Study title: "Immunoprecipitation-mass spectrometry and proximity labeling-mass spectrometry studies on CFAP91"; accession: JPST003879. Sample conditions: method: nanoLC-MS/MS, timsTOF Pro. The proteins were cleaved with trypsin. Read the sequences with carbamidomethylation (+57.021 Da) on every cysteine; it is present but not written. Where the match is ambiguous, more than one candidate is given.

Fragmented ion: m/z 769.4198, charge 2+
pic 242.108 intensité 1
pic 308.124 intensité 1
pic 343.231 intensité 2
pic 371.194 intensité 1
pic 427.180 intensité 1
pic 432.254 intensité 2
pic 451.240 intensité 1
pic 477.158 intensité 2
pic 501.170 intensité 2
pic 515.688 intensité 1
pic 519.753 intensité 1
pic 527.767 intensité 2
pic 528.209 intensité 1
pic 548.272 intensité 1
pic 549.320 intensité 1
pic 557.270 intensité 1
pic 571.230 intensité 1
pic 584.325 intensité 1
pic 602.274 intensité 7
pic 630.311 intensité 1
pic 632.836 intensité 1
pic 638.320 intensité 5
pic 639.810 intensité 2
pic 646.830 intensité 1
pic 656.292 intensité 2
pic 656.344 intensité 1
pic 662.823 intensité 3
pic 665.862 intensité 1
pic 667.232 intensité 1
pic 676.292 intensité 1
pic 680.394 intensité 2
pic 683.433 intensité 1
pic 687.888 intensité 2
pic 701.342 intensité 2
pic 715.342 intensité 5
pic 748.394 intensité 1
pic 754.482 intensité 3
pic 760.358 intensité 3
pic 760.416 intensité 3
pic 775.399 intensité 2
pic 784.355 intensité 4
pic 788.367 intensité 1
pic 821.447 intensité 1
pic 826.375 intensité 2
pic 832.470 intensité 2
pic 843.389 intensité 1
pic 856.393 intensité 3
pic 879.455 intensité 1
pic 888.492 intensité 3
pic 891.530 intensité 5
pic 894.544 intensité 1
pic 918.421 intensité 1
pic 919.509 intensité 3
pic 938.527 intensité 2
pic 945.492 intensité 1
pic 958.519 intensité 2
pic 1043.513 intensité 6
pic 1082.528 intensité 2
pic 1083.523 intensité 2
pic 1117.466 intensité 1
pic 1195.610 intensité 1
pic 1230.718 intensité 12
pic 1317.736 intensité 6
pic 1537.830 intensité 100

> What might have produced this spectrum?
  YGSPIEHAQVLPVK | 99%

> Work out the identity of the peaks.
308.12: b3 | 343.23: y3 | 638.32: b12-17^2 | 646.83: b12^2 | 683.43: y6 | 687.89: y13^2 | 754.48: y7 | 760.42: p-18^2 | 784.36: b7 | 891.53: y8 | 1082.53: b10 | 1083.52: b10 iso1 | 1195.61: b11 | 1230.72: y11 | 1317.74: y12 | 1537.83: p

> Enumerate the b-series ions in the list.
b3, b7, b10, b11 and b12.

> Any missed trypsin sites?
There are none.